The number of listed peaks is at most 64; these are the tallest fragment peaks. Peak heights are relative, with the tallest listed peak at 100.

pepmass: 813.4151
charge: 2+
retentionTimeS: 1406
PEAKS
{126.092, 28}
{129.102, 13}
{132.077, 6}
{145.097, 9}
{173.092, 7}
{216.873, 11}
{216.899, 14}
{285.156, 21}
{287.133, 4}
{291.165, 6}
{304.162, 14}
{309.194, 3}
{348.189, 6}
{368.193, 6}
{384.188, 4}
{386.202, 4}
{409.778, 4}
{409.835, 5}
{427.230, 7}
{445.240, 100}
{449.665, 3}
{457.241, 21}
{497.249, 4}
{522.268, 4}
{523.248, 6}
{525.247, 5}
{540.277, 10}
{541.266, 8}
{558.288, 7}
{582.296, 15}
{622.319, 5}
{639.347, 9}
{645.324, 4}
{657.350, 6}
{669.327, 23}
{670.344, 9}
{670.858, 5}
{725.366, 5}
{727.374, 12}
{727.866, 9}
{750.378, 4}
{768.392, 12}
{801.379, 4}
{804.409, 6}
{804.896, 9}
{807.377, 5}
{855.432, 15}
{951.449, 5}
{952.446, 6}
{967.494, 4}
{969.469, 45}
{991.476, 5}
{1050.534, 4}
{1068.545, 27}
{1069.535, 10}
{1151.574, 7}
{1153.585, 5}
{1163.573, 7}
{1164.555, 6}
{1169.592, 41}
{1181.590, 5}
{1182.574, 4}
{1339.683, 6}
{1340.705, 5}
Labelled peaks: 291.165 y3 +SGK; 348.189 y4 +G; 445.240 y5 +P; 582.296 y6 +H; 669.327 y7 +S; 768.392 y8 +V; 855.432 y9 +S; 969.469 y10 +N; 1068.545 y11 +V; 1169.592 y12 +T; 1339.683 y13 +K(+42.01); 670.344 y13++; 727.374 y14++ +N; 173.092 b2 +TA; 287.133 b3 +N; 457.241 b4 +K(+42.01); 558.288 b5 +T; 657.350 b6 +V; 1181.590 b11; 129.102 y1-H2O; 427.230 y5-H2O; 750.378 y8-H2O; 951.449 y10-H2O; 952.446 y10-NH3; 1050.534 y11-H2O; 1151.574 y12-H2O; 540.277 b5-H2O; 541.266 b5-NH3; 639.347 b6-H2O; 1163.573 b11-H2O; 1164.555 b11-NH3; 145.097 a2; 804.409 parent-H2O++; 804.896 parent-NH3++; 285.156 int(NK(+42.01)); 368.193 int(NK(+42.01)T-H2O); 386.202 int(NK(+42.01)T); 126.092 immonium K(ac)-NH3
Best match: TANK(+42.01)TVNSVSHPGSGK, probability 90%
PTMs: acetylation on K4 | Molecular formula: C67H112N22O25 | Theoretical neutral mass: 1624.8169 Da | Matched intensity: 78% | Bond coverage: 12 of 15 | Source protein: Treacle protein (Tcof1, O08784) | Protein positions: 129-144 | Species: Mus musculus | Precursor neutral mass: 1624.816 Da

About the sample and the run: Species of origin: Mus musculus. Experimental condition: strain: NRAS-mutated mouse melanoma cells; material: cultured melanoma cells; medium: HAM F-12 with 10% fetal bovine serum; extract: anti-ARAF immunoprecipitation, on-bead tryptic digest. Proteolysis: trypsin. Fragmentation: HCD; instrument: Q Exactive HF-X.